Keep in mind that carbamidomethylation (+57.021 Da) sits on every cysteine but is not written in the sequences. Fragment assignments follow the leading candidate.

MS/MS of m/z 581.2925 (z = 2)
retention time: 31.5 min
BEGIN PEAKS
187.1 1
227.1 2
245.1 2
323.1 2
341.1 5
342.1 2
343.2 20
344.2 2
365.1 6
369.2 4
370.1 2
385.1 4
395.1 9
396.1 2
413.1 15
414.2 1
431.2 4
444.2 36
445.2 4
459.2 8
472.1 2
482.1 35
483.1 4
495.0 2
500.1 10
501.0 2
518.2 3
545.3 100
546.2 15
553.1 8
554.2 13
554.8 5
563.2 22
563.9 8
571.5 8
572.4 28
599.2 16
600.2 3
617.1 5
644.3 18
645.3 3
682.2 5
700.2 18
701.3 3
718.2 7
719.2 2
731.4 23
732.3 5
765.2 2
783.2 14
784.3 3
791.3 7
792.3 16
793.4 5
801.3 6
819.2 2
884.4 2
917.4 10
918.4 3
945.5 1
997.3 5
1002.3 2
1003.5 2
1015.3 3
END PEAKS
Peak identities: 343.2 -> y(3) +PVK; 444.2 -> y(4) +T; 545.3 -> y(5) +T; 644.3 -> y(6) +V; 731.4 -> y(7) +S; 917.4 -> y(8) +W; 459.2 -> y(8)^2; 245.1 -> b(2) +ED; 431.2 -> b(3) +W; 518.2 -> b(4) +S; 617.1 -> b(5) +V; 718.2 -> b(6) +T; 819.2 -> b(7) +T; 227.1 -> b(2)-18; 413.1 -> b(3)-18; 500.1 -> b(4)-18; 599.2 -> b(5)-18; 700.2 -> b(6)-18; 801.3 -> b(7)-18; 997.3 -> b(9)-18; 791.3 -> a(7); 572.4 -> parent-18^2; 414.2 -> b(3)-18 isotope; 445.2 -> y(4) isotope; 501.0 -> b(4)-18 isotope; 546.2 -> y(5) isotope; 600.2 -> b(5)-18 isotope; 645.3 -> y(6) isotope; 701.3 -> b(6)-18 isotope; 719.2 -> b(6) isotope; 732.3 -> y(7) isotope; 918.4 -> y(8) isotope
Suggested sequence: EDWSVTTPVK, confident, 99%
PTMs: none | Elemental formula: C52H80N12O18 | Precursor error: -0.8 ppm | Backbone bonds with an ion: 6 of 9 | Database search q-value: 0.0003 | Residues whose order the peaks leave open: E1-D2, P8-K10

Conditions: Sample details: run type: standard; material: synthetic tryptic peptide pool. Tandem mass spectra were obtained on Orbitrap Fusion ETD by means of CID fragmentation. Fragments were measured at unit resolution, so match them within 0.5 m/z. Material: synthetic peptides.